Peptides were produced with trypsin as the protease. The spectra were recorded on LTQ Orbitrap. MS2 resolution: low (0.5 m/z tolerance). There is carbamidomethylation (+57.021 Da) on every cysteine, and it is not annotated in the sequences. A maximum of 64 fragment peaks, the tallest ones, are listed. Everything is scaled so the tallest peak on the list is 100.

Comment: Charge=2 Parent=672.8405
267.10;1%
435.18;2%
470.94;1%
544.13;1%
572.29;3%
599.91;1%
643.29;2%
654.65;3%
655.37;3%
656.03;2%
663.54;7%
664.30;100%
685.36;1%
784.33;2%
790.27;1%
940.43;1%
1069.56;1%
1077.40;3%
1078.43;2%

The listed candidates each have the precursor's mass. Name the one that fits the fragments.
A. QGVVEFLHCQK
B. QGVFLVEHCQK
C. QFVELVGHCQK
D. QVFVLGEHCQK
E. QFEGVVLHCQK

Option E: QFEGVVLHCQK.

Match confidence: 99%
Peak annotations: 664.30 parent-H2O++, 572.29 y(4), 784.33 y(6), 643.29 b(6)-NH3, 435.18 y(3)